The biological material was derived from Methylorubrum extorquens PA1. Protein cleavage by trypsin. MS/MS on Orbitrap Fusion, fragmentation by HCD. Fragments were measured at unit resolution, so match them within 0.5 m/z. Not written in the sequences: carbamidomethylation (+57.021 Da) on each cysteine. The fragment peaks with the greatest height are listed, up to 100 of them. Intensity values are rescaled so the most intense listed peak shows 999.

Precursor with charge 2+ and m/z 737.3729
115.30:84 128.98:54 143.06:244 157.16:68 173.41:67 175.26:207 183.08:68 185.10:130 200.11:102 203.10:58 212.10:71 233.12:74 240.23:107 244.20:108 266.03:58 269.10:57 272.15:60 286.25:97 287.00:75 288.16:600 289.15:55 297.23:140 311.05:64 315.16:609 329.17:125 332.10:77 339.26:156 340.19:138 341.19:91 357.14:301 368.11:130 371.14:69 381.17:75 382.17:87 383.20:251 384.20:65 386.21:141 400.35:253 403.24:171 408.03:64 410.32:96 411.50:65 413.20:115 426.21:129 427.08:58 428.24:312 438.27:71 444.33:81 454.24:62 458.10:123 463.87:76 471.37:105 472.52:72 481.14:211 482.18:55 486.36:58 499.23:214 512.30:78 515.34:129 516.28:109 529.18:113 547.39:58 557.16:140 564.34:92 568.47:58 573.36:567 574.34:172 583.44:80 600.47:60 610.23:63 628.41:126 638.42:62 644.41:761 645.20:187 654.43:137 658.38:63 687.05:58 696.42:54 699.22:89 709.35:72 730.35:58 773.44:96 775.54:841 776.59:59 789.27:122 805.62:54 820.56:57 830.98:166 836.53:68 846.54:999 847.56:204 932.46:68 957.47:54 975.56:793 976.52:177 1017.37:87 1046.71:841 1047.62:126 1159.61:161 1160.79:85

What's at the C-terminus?
Arginine, i.e. R.

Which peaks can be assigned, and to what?
ion	m/z
y1 +R	175.26
y2 +L	288.16
y3 +D	403.24
y5 +GL	573.36
y6 +A	644.41
y7 +M	775.54
y8 +A	846.54
y9 +E	975.56
y10 +A	1046.71
y11 +L	1159.61
b2 +AA	143.06
b3 +G	200.11
b4 +D	315.16
b5 +L	428.24
b6 +A	499.23
b7 +E	628.41
b8 +A	699.22
y1-H2O	157.16
y3-NH3	386.21
y9-H2O	957.47
b4-H2O	297.23
b5-H2O	410.32
b7-H2O	610.23
a5	400.35
a6	471.37
y5 13C	574.34
y7 13C	776.59
y8 13C	847.56
y9 13C	976.52
y10 13C	1047.62
y11 13C	1160.79

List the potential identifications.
{"AAGDLAEAMAGLDLR": "confident, 99%"}

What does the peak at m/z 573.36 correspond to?
m/z: 573.36 | Ion: y5 | Description: the last 5 residues (GLDLR), charge 1+

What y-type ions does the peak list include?
y1, y2, y3, y5, y6, y7, y8, y9, y10 and y11.

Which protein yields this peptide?
Adenosine 5'-phosphosulfate reductase (cysH, A0A1S1P297), residues 8 to 22.